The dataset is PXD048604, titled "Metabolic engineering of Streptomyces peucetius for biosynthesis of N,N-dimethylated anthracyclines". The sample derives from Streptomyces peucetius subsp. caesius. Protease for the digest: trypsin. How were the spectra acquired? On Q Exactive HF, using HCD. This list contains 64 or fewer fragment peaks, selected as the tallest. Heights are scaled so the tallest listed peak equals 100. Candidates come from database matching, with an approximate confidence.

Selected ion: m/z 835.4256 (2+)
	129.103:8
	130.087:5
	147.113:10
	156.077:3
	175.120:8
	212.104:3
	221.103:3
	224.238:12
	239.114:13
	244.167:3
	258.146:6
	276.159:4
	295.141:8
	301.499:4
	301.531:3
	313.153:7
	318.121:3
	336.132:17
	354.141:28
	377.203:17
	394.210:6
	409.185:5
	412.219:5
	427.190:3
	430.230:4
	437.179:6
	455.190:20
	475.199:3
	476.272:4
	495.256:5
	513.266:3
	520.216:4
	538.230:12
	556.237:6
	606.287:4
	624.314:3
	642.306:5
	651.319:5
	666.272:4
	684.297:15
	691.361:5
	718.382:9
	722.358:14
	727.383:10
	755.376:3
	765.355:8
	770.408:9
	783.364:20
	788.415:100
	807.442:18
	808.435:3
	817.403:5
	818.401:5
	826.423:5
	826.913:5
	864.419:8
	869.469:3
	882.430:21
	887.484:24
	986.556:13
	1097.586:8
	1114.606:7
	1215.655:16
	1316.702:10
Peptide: SEHTTQVVPGGTVTEK (confidence 99%)
Modifications: none | Chemical formula: C70H116N20O27 | Calculated monoisotopic mass: 1668.8319 Da | Precursor mass error: +2.9 ppm | Share of listed intensity explained: 77% | Bonds covered: 12 of 15 | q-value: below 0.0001 | Source protein: Histidinol dehydrogenase (hisD, A0ABY6IKK9) | Protein positions: 109-124 | Taxon: Streptomyces peucetius | Precursor neutral mass: 1668.837 Da | Order taken from the database: S1-E2, G10-T12
Identified fragments:
	129.103:8 [y1-H2O]
	130.087:5 [y1-NH3]
	147.113:10 [y1]
	156.077:3 [?]
	175.120:8 [?]
	212.104:3 [internal-PGG]
	221.103:3 [internal-HT-H2O]
	224.238:12 [?]
	239.114:13 [internal-HT]
	244.167:3 [?]
	258.146:6 [y2-H2O]
	276.159:4 [y2]
	295.141:8 [?]
	301.499:4 [?]
	301.531:3 [?]
	313.153:7 [internal-PGGT]
	318.121:3 [?]
	336.132:17 [b3-H2O]
	354.141:28 [b3]
	377.203:17 [y3]
	394.210:6 [?]
	409.185:5 [?]
	412.219:5 [internal-PGGTV]
	427.190:3 [?]
	430.230:4 [internal-TTQV]
	437.179:6 [b4-H2O]
	455.190:20 [b4]
	475.199:3 [?]
	476.272:4 [y4]
	495.256:5 [?]
	513.266:3 [internal-PGGTVT]
	520.216:4 [?]
	538.230:12 [b5-H2O]
	556.237:6 [b5]
	606.287:4 [?]
	624.314:3 [?]
	642.306:5 [?]
	651.319:5 [?]
	666.272:4 [?]
	684.297:15 [b6]
	691.361:5 [y7]
	718.382:9 [y14-H2O++]
	722.358:14 [?]
	727.383:10 [y14++]
	755.376:3 [?]
	765.355:8 [b7-H2O]
	770.408:9 [y8-H2O]
	783.364:20 [b7]
	788.415:100 [y8]
	807.442:18 [?]
	808.435:3 [?]
	817.403:5 [?]
	818.401:5 [?]
	826.423:5 [p-H2O++]
	826.913:5 [p-NH3++]
	864.419:8 [b8-H2O]
	869.469:3 [y9-H2O]
	882.430:21 [b8]
	887.484:24 [y9]
	986.556:13 [y10]
	1097.586:8 [y11-NH3]
	1114.606:7 [y11]
	1215.655:16 [y12]
	1316.702:10 [y13]